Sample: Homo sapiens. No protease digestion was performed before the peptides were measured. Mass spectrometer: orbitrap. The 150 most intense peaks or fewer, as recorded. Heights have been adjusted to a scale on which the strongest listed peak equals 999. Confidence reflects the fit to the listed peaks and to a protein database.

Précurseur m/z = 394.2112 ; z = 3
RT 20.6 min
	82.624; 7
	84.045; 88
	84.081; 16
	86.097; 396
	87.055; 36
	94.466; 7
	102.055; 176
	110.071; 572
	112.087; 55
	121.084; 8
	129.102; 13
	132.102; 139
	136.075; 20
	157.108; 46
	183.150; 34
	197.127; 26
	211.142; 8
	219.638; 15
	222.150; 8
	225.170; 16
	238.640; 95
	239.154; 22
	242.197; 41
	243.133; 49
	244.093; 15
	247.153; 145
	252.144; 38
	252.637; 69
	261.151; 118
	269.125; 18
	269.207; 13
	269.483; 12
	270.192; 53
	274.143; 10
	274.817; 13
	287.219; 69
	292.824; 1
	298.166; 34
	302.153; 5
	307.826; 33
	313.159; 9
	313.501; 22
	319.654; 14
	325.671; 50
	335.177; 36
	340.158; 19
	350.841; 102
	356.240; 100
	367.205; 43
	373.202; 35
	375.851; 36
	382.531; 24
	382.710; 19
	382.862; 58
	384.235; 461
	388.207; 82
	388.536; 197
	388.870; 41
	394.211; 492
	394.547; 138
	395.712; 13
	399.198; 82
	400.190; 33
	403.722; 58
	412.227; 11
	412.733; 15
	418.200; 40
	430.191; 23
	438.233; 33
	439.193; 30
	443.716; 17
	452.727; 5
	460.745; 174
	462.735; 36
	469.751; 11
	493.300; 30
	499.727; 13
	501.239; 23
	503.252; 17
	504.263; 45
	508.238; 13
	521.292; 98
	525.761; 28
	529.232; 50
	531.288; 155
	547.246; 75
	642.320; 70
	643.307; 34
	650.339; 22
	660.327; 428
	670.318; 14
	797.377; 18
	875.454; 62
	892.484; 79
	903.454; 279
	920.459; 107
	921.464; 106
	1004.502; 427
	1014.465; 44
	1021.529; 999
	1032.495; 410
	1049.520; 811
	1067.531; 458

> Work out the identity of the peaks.
y1 132.102; y4 531.288; y5 660.327; y6++ 399.198; b2 270.192; b3 384.235; b4 521.292; b4++ 261.151; b5 650.339; b5++ 325.671; b6++ 403.722; b7++ 460.745; b8 1049.520; y2-H2O 243.133; y5-H2O 642.320; y5-NH3 643.307; b3-NH3 367.205; b4-NH3 504.263; b4-H2O++ 252.144; b4-NH3++ 252.637; b7-NH3 903.454; b8-NH3 1032.495; a2 242.197; a3 356.240; a4 493.300; a8 1021.529; prec-H2O+++ 388.207; prec-NH3+++ 388.536; prec+++ 394.211; internal NE 244.093; internal ERN 400.190; internal ERNE 529.232; imm E-H2O 84.045; imm L/I 86.097; imm N 87.055; imm E 102.055; imm H 110.071; imm R-NH3 112.087; prec-NH3+++ M+1 388.870; prec+++ M+1 394.547

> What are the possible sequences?
1. RINHERNEL | 0.99

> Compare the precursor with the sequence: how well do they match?
The theoretical m/z is 394.2109, which gives an error of +0.8 ppm.

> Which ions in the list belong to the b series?
b2, b3, b4, b5, b6, b7 and b8.

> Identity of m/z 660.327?
The m/z 660.327 peak is y5, meaning the last 5 residues (ERNEL), charge 1+.

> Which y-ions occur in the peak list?
y1, y4, y5 and y6.